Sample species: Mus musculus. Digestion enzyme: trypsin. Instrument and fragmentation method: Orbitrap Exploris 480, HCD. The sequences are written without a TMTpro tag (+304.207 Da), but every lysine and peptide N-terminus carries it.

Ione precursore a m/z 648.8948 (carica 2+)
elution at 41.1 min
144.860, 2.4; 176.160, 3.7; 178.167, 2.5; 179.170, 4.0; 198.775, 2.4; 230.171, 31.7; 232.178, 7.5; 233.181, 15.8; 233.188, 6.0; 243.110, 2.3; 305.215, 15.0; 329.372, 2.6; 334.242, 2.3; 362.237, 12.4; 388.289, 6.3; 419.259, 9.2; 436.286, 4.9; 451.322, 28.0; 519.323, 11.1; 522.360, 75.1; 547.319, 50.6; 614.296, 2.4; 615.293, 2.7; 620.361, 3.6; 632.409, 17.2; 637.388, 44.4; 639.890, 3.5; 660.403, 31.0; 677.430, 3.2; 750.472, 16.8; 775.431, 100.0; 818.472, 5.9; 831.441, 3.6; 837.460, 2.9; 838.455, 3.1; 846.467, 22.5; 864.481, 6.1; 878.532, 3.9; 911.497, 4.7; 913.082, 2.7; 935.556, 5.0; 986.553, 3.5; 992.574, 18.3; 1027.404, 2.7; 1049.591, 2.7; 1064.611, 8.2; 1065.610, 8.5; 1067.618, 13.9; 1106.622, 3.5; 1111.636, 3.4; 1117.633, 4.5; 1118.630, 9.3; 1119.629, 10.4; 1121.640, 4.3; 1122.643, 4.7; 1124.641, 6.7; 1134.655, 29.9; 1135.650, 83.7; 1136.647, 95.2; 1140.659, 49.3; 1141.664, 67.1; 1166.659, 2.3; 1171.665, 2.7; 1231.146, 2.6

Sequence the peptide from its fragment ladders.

The neutral mass calculated from the precursor m/z 648.8948 and charge 2+ is 1295.775 Da.

Reading from the C-terminal end, the y series starts at water plus a proton (19.018):
y1 451.322: +432.304 = K(+304.21)
y2 522.360: +71.038 = A
y3 637.388: +115.028 = D
y4 750.472: +113.084 = L/I
y5 878.532: +128.060 = Q
y6 935.556: +57.024 = G
Beyond the last y ion, up to the whole peptide (MH+): 361.23 = G with the terminal +304.21

b ions: N-terminus first, starting mass one proton (1.007):
b1 362.237: +361.230 = G with the terminal +304.21
b2 419.259: +57.022 = G
b3 547.319: +128.060 = Q
b4 660.403: +113.084 = L/I
b5 775.431: +115.028 = D
b6 846.467: +71.036 = A
Between the last b ion and the whole peptide (MH+ - H2O): 432.30 = K(+304.21)

Sequence matched: GGQIDAK (theoretical mass 1295.769 Da). The steps do not tell L from I, so the letters chosen there are not shown by the ladders.

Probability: 99%
Fragment matches: 305.215: intact tag; 334.242: a(1); 362.237: b(1); 419.259: b(2); 451.322: y(1); 519.323: a(3); 522.360: y(2); 547.319: b(3); 620.361: y(3)-17; 632.409: a(4); 637.388: y(3); 639.890: p-18^2; 660.403: b(4); 750.472: y(4); 775.431: b(5); 818.472: a(6); 846.467: b(6); 878.532: y(5); 935.556: y(6)